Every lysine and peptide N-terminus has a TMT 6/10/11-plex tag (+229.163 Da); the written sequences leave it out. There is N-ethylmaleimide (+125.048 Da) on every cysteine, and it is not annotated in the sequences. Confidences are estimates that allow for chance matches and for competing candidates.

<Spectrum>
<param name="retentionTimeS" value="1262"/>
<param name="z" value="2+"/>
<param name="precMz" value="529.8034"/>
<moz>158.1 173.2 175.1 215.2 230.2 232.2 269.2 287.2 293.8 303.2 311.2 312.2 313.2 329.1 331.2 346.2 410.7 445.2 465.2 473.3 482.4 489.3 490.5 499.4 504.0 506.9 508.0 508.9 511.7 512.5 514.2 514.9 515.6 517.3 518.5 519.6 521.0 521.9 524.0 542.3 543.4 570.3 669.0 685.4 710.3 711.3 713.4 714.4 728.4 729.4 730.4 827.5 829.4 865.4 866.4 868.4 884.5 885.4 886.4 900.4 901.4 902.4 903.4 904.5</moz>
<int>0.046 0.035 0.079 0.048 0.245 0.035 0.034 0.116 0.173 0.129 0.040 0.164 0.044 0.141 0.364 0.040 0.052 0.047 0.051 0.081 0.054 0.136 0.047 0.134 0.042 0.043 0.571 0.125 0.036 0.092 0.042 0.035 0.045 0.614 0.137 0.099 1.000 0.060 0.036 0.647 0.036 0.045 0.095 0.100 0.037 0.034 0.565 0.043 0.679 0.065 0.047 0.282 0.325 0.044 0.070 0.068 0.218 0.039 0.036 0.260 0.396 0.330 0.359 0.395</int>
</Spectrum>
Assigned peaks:
  175.1 y1
  232.2 y2
  346.2 y3
  445.2 y4
  542.3 y5
  728.4 y6
  331.2 b1
  517.3 b2
  713.4 b4
  827.5 b5
  884.5 b6
  158.1 y1-NH3
  215.2 y2-NH3
  329.1 y3-NH3
  710.3 y6-H2O
  499.4 b2-H2O
  866.4 b6-H2O
  303.2 a1
  489.3 a2
  685.4 a4
  521.0 precursor-H2O++
  543.4 y5 13C
  714.4 b4 13C
  729.4 y6 13C
  885.4 b6 13C
Plausible peptides:
  TWPVNGR, probability 99%
PTMs: only the fixed ones
Mass error: +4.8 ppm
Explained intensity: 53%
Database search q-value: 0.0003
Protein: Xaa-Pro aminopeptidase 3 (Xpnpep3, B7ZMP1)
Protein positions: 346-352
Taxon: Mus musculus
Neutral mass: 1057.592 Da
Residues the ladder does not order: none

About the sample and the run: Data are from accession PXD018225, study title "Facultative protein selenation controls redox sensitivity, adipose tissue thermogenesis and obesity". The sample analysed here came from Mus musculus. Peptides were generated by digestion with trypsin. Tandem mass spectra were obtained on LTQ Orbitrap Velos by means of CID fragmentation. Fragment m/z values are accurate only to about 0.5.